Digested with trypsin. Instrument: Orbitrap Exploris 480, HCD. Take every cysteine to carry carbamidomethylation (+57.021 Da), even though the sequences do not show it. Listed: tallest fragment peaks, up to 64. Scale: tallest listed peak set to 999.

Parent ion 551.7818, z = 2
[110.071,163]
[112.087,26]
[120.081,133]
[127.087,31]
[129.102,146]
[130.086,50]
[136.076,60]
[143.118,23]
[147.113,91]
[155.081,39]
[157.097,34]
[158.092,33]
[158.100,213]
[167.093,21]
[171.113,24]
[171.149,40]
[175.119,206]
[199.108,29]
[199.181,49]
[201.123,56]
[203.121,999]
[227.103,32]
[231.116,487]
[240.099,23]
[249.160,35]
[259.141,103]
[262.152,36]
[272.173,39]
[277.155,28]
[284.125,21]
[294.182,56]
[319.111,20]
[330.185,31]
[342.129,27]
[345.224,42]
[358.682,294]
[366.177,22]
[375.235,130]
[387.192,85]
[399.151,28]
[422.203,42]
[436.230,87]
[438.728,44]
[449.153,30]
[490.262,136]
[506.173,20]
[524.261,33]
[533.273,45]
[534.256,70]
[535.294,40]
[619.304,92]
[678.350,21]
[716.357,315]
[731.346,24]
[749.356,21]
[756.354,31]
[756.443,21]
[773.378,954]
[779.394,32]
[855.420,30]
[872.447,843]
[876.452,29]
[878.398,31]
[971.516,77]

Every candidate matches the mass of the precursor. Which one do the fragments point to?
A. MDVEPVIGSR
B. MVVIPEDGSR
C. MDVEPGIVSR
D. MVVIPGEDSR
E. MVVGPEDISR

E (MVVGPEDISR). Totals of matched b and y ions: 3 for A, 8 for B, 3 for C, 8 for D and 13 for E.

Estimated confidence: confident
Assignments:
112.09  Imm-R-NH3
127.09  internal GP-CO
129.10  internal VG-CO
155.08  internal GP
157.10  internal VG
158.09  y1-NH3
175.12  y1
199.11  internal PE-CO
201.12  internal IS
203.12  a2
227.10  internal PE
231.12  b2
262.15  y2
284.13  internal GPE
330.19  b3
342.13  internal PED
358.68  y6++
375.24  y3
387.19  y7++
399.15  internal GPED
490.26  y4
619.30  y5
716.36  y6
756.35  y7-NH3
773.38  y7
855.42  y8-NH3
872.45  y8
971.52  y9